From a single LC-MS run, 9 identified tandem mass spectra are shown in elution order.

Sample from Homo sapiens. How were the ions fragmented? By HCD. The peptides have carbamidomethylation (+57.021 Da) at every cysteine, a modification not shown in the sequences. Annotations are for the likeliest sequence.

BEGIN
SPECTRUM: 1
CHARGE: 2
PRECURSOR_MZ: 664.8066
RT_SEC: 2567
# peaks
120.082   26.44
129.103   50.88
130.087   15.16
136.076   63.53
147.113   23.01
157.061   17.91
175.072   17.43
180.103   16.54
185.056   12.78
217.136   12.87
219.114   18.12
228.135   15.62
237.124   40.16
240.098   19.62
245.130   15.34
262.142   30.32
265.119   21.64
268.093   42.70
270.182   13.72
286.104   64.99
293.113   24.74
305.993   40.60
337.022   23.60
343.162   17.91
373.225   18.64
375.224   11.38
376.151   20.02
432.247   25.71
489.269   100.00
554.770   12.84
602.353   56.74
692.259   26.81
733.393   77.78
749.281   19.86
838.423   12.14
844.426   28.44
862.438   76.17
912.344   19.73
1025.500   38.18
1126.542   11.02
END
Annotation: y1 (147.113); y2 (262.142); y3 (375.224); y4 (432.247); y5 (489.269); y6 (602.353); y7 (733.393); y8 (862.438); y9 (1025.500); y10 (1126.542); y1-H2O (129.103); y1-NH3 (130.087); y8-H2O (844.426); y10-H2O²⁺ (554.770); b2-H2O (185.056); b3-H2O (286.104); a2 (175.072); MI-CO internal (217.136); IGG internal (228.135); TY-CO internal (237.124); MI internal (245.130); TY internal (265.119); YE internal (293.113); GGLD internal (343.162); immonium Y (136.076)
Top hit: DSTYEMIGGLDK
Conf.: 99%
Theoretical neutral mass: 1327.5966 Da | Precursor mass error: +1.6 ppm | Source protein: 26S proteasome regulatory subunit 8 (PSMC5, P62195) | Measured neutral mass: 1327.599 Da

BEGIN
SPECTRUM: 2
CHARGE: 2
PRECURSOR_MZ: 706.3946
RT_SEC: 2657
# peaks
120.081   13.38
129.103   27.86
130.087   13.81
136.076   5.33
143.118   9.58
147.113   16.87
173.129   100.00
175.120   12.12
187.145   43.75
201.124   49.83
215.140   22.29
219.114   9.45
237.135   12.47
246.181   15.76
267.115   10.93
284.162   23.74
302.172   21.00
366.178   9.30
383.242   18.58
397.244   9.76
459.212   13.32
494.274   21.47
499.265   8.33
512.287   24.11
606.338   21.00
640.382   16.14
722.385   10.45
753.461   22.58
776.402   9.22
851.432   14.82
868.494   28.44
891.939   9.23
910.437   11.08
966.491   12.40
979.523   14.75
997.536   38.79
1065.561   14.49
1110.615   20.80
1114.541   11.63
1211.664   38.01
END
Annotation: y1 (147.113); y2 (246.181); y3 (383.242); y4 (512.287); y5 (640.382); y6 (753.461); y7 (868.494); y8 (997.536); y8²⁺ (499.265); y9 (1110.615); y10 (1211.664); y10²⁺ (606.338); b2 (201.124); b3 (302.172); y1-H2O (129.103); y1-NH3 (130.087); y4-H2O (494.274); y8-H2O (979.523); b3-H2O (284.162); b4-H2O (397.244); a2 (173.129); TL-CO internal (187.145); TL internal (215.140); HV internal (237.135); EHV internal (366.178); TLED internal (459.212)
Top hit: TVTLEDIKEHVK
Conf.: 99%
Theoretical neutral mass: 1410.7718 Da | Precursor mass error: +2.0 ppm | Source protein: 26S proteasome non-ATPase regulatory subunit 3 (PSMD3, O43242) | Measured neutral mass: 1410.775 Da

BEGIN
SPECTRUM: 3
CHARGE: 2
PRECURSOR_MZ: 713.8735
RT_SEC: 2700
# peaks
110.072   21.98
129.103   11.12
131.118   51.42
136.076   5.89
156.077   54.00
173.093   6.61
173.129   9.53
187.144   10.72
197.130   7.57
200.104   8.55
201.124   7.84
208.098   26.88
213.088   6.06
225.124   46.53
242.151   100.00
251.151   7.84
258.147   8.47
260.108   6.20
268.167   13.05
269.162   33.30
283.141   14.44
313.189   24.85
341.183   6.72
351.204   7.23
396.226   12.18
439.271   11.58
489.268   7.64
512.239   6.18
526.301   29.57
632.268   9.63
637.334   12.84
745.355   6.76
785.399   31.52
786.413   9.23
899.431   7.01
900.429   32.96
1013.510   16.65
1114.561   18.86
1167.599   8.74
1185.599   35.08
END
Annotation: y1 (156.077); y2 (269.162); y4 (439.271); y5 (526.301); y7 (785.399); y8 (900.429); y9 (1013.510); y10 (1114.561); y11 (1185.599); b2 (242.151); b3 (313.189); y2-H2O (251.151); y6-NH3 (637.334); b2-NH3 (225.124); b4-H2O (396.226); AT internal (173.093); QA internal (200.104); SGI internal (258.147); MQ internal (260.108); immonium H (110.072)
Top hit: LQATLDMQSGIIH
Conf.: 99%
Theoretical neutral mass: 1425.7286 Da | Precursor mass error: +2.7 ppm | Source protein: 26S proteasome non-ATPase regulatory subunit 11 (PSMD11, O00231) | Measured neutral mass: 1425.732 Da

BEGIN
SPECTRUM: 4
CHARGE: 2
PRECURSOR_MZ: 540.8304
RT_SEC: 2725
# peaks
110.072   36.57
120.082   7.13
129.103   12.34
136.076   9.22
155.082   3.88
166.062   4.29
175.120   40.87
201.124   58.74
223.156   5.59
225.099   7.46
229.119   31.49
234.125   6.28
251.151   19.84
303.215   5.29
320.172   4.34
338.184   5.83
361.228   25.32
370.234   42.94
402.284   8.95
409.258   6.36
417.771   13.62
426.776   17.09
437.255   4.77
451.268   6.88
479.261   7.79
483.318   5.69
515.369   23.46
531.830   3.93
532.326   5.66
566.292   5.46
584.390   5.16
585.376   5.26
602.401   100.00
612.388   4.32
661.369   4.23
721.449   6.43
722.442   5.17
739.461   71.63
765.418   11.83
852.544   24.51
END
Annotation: y1 (175.120); y2 (303.215); y3 (402.284); y4 (515.369); y5 (602.401); y6 (739.461); y6²⁺ (370.234); y7 (852.544); y7²⁺ (426.776); y8²⁺ (483.318); b2 (229.119); b4 (479.261); b5 (566.292); y5-H2O (584.390); y5-NH3 (585.376); y6-H2O (721.449); y6-H2O²⁺ (361.228); y7-H2O²⁺ (417.771); b6-H2O (661.369); a2 (201.124); a4 (451.268); prec-H2O²⁺ (531.830); LH-CO internal (223.156); HS internal (225.099); LH internal (251.151); LHS-H2O internal (320.172); LHS internal (338.184); HSIV internal (437.255); immonium H (110.072)
Top hit: DILHSIVKR
Conf.: 99%
Theoretical neutral mass: 1079.6451 Da | Precursor mass error: +1.0 ppm | Source protein: 26S proteasome non-ATPase regulatory subunit 11 (PSMD11, O00231) | Measured neutral mass: 1079.646 Da

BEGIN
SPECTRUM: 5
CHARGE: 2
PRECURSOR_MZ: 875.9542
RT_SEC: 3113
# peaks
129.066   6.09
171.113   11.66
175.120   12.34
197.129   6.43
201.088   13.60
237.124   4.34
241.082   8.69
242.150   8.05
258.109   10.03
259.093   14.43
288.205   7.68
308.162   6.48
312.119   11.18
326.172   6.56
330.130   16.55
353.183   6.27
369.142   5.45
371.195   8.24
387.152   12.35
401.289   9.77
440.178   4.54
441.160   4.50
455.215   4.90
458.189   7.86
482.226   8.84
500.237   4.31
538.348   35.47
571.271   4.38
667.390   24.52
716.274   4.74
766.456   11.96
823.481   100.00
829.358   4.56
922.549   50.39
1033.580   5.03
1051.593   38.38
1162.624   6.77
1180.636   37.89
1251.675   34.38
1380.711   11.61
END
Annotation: y1 (175.120); y2 (288.205); y3 (401.289); y4 (538.348); y5 (667.390); y6 (766.456); y7 (823.481); y8 (922.549); y9 (1051.593); y10 (1180.636); y11 (1251.675); y12 (1380.711); b2 (171.113); b3 (242.150); b4 (371.195); b5 (500.237); b6 (571.271); b8 (829.358); y9-H2O (1033.580); y10-H2O (1162.624); b4-H2O (353.183); b5-H2O (482.226); GA internal (129.066); AE internal (201.088); EE-H2O internal (241.082); GAE internal (258.109); EE internal (259.093); AEE-H2O internal (312.119); AEE internal (330.130); GAEE internal (387.152)
Top hit: IGAEEAEEVGVEHLLR
Conf.: 99%
Theoretical neutral mass: 1749.8897 Da | Precursor mass error: +2.4 ppm | Source protein: 26S proteasome non-ATPase regulatory subunit 7 (PSMD7, P51665) | Measured neutral mass: 1749.894 Da

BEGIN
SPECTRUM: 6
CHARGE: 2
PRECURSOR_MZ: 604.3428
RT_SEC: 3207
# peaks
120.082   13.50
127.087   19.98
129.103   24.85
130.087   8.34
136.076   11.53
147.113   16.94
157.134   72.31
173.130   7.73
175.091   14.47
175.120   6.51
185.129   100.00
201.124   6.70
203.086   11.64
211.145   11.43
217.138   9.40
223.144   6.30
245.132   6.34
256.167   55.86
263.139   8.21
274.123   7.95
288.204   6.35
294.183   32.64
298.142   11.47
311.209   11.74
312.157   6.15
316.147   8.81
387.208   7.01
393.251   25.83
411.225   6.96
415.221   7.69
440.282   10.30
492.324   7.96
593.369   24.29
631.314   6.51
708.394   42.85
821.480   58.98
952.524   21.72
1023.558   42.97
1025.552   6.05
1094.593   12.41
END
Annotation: y1 (147.113); y2 (294.183); y3 (393.251); y4 (492.324); y5 (593.369); y6 (708.394); y7 (821.480); y8 (952.524); y9 (1023.558); y10 (1094.593); b2 (185.129); b3 (256.167); b4 (387.208); y1-H2O (129.103); y1-NH3 (130.087); a2 (157.134); TV-CO internal (173.130); AM-CO internal (175.091); TV internal (201.124); AM internal (203.086); ML-CO internal (217.138); ML internal (245.132); AAM internal (274.123); DTVV internal (415.221); immonium F (120.082)
Top hit: LAAMLDTVVFK
Conf.: 99%
Theoretical neutral mass: 1206.6682 Da | Precursor mass error: +2.3 ppm | Source protein: 26S proteasome non-ATPase regulatory subunit 14 (PSMD14, O00487) | Measured neutral mass: 1206.671 Da

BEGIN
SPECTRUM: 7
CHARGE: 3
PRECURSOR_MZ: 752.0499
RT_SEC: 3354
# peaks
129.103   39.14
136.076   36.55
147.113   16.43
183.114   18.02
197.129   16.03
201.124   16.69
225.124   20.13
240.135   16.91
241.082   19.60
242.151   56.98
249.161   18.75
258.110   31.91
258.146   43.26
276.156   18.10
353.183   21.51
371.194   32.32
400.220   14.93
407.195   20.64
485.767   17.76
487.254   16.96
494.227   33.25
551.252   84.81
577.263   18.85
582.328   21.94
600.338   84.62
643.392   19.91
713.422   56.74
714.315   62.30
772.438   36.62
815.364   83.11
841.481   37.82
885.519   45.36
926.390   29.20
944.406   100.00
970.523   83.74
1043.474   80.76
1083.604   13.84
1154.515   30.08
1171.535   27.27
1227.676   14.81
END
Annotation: y1 (147.113); y2 (276.156); y3 (407.195); y4 (494.227); y5 (551.252); y6 (714.315); y7 (815.364); y8 (944.406); y9 (1043.474); y10 (1171.535); b2 (258.146); b4 (400.220); b5 (487.254); b6 (600.338); b7 (713.422); b8 (841.481); b9 (970.523); b9²⁺ (485.767); b10 (1083.604); y1-H2O (129.103); y8-H2O (926.390); y10-NH3 (1154.515); y10-H2O²⁺ (577.263); b2-H2O (240.135); b6-H2O (582.328); SI-H2O internal (183.114); SI internal (201.124); LQ internal (242.151); QE internal (258.110); LQE-H2O internal (353.183); LQE internal (371.194); immonium Y (136.076)
Top hit: KEAASILQELQVETYGSMEK
Conf.: 99%
Theoretical neutral mass: 2253.1199 Da | Precursor mass error: +3.5 ppm | Source protein: 26S proteasome non-ATPase regulatory subunit 12 (PSMD12, O00232) | Measured neutral mass: 2253.128 Da

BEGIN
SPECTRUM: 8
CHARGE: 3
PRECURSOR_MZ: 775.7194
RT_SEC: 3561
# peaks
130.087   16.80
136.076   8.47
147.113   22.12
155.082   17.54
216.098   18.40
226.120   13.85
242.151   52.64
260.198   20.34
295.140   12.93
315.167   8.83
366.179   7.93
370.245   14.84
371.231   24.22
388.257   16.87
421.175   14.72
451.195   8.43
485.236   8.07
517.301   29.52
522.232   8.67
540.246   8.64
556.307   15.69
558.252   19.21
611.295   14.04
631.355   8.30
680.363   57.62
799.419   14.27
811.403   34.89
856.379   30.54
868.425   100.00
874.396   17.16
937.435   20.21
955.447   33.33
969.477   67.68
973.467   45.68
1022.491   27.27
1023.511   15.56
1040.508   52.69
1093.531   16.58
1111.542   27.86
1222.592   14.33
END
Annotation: y1 (147.113); y2 (260.198); y3 (388.257); y4 (517.301); y5 (680.363); y6 (811.403); y7 (868.425); y8 (969.477); y8²⁺ (485.236); y9 (1040.508); y10 (1111.542); b7 (558.252); b11 (874.396); b12 (973.467); y1-NH3 (130.087); y3-H2O (370.245); y3-NH3 (371.231); y9-H2O (1022.491); y10-H2O (1093.531); y11-NH3 (1222.592); y11-H2O²⁺ (611.295); y21-H2O²⁺ (1023.511); b7-H2O (540.246); b11-H2O (856.379); b12-H2O (955.447); GP internal (155.082); SGA internal (216.098); GPA internal (226.120); LQ internal (242.151); SGAV internal (315.167); YEQ internal (421.175); immonium Y (136.076)
Top hit: SSSGPAATSGAVLQAATGMYEQLK
Conf.: 99%
Theoretical neutral mass: 2324.1318 Da | Precursor mass error: +2.0 ppm | Source protein: 26S proteasome non-ATPase regulatory subunit 8 (PSMD8, P48556) | Measured neutral mass: 2324.136 Da

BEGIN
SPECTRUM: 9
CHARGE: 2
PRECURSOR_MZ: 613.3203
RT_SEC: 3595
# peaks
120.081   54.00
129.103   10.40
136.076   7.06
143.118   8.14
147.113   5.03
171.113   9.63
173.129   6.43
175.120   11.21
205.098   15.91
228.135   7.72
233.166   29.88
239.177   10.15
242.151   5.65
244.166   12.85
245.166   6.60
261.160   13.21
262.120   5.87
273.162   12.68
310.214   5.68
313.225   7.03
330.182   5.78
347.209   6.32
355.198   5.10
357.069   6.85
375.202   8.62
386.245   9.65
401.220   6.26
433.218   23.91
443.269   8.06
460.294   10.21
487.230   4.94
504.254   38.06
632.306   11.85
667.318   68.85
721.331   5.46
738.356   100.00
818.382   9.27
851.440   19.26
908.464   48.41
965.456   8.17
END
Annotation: y1 (175.120); y4 (433.218); y5 (504.254); y6 (667.318); y7 (738.356); y8 (851.440); y9 (908.464); b2 (205.098); b4 (375.202); y5-NH3 (487.230); y7-NH3 (721.331); a4 (347.209); GL-CO internal (143.118); GL internal (171.113); GLG internal (228.135); GLA internal (242.151); immonium F (120.081); immonium Y (136.076)
Top hit: FGLGLAYAGSNR
Conf.: 99%
Theoretical neutral mass: 1224.6251 Da | Precursor mass error: +0.8 ppm | Source protein: 26S proteasome non-ATPase regulatory subunit 2 (PSMD2, Q13200) | Measured neutral mass: 1224.626 Da